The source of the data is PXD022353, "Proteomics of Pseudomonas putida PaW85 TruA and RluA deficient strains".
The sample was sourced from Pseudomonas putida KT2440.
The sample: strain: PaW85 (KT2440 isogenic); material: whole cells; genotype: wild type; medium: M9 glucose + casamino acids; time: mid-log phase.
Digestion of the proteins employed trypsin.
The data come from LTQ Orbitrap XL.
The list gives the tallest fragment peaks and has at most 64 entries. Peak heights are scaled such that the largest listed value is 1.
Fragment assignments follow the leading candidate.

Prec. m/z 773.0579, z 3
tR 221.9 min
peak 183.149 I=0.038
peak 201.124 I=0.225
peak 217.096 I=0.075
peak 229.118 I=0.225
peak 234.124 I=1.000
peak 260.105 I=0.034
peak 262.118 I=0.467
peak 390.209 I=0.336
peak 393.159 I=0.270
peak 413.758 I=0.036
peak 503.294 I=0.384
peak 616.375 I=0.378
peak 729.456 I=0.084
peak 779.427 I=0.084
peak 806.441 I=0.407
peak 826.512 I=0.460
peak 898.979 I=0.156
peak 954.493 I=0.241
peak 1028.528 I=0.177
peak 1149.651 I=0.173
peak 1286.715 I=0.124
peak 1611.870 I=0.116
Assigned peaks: 779.427 [y7] | 1149.651 [y11] | 1286.715 [y12 +H] | 1611.870 [y15 +PDI] | 806.441 [y15 2+] | 898.979 [y17 2+ +GQ] | 1028.528 [y19 2+ +MQ] | 262.118 [b2 +NF] | 393.159 [b3 +M] | 954.493 [y18-NH3 2+] | 234.124 [a2] | 201.124 [internal DI-CO] | 229.118 [internal DI] | 260.105 [internal MQ]
Suggested sequence: NFMQGQPDIHSALVAYVEAVK, 90%
Theoretical neutral mass: 2316.1573 Da
Mass error: -2.3 ppm
Bonds covered: 7 of 20
Protein: 3-methyl-2-oxobutanoate hydroxymethyltransferase (panB, Q88DW9)
Position in protein: 233-253
Precursor neutral mass: 2316.152 Da